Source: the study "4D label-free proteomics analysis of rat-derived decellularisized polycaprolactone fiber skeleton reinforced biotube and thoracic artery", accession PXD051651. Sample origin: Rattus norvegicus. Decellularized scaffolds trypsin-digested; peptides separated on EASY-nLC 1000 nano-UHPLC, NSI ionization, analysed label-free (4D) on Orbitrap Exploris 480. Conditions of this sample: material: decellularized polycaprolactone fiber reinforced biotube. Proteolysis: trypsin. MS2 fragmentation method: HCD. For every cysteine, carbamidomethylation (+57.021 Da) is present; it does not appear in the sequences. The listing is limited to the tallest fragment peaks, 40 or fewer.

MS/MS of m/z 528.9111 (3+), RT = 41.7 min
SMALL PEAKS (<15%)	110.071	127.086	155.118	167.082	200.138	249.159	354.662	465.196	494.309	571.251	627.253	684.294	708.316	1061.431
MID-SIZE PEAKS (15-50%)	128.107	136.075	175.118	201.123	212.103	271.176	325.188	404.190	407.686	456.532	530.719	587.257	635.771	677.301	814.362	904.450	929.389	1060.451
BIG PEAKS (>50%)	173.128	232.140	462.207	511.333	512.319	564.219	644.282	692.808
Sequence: VTPNLMDHLCGN[Deamidated]GR
Assignment confidence: near certain, 98%
Next best: none close
Mods: deamidation on N12
Chemical formula: C64H105N21O22S2
Precursor mass error: -4.4 ppm
Taxon: Rattus norvegicus
Observed mass: 1583.711 Da
Residues the ladder does not order: V1-T2, G11-N12
Peak annotations: 110.071 (imm(H)) | 173.128 (a2) | 175.118 (y1) | 201.123 (b2) | 212.103 (int PN) | 232.140 (y2) | 325.188 (int PNL) | 404.190 (y4) | 407.686 (y7^2) | 462.207 (y12^3) | 465.196 (y8^2) | 530.719 (y9^2) | 564.219 (y5) | 571.251 (int PNLMD) | 587.257 (y10^2) | 635.771 (y11-17^2) | 644.282 (y11^2) | 677.301 (y6) | 684.294 (y12-17^2) | 692.808 (y12^2) | 708.316 (int PNLMDH) | 814.362 (y7) | 929.389 (y8)